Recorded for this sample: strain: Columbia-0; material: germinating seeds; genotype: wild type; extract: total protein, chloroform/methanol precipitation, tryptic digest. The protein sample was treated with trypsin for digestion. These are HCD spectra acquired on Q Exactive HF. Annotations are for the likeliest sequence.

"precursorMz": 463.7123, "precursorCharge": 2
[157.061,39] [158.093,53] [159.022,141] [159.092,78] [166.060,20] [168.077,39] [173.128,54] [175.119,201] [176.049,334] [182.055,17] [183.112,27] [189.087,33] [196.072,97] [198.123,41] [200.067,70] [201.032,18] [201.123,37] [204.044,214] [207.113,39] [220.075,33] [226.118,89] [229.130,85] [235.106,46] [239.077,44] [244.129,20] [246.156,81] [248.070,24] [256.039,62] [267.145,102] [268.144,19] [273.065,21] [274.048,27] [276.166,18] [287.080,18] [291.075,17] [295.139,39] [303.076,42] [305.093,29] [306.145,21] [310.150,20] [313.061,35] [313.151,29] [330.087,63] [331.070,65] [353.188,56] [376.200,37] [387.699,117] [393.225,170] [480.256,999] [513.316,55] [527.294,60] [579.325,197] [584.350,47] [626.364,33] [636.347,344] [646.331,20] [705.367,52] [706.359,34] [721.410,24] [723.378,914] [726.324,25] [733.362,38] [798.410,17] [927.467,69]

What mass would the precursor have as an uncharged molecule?
Evaluating 2 × (m/z − 1.00728) gives 925.410 Da.

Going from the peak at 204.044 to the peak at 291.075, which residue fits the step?
The observed gap, 87.031, agrees with the residue mass of serine (S), 87.032.

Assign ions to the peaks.
175.119,y1 +R
246.156,y2 +A
393.225,y3 +F
480.256,y4 +S
579.325,y5 +V
636.347,y6 +G
723.378,y7 +S
204.044,b1 +[+43.0058]-C[+57.0215]
291.075,b2 +S
158.093,y1-NH3
229.130,y2-NH3
376.200,y3-NH3
705.367,y7-H2O
353.188,y7-H2O++
273.065,b2-H2O
330.087,b3-H2O
176.049,a1
207.113,int(SF-CO)
226.118,int(SGV-H2O)
235.106,int(SF)
244.129,int(SGV)
306.145,int(SFA)

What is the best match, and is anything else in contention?
[+43.0058]-C[+57.0215]SGVSFAR
How sure: strong

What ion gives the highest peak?
Peak at m/z 480.256, assigned y4: the last 4 residues (SFAR), charge 1+.

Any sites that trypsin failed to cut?
Missed cleavages: none.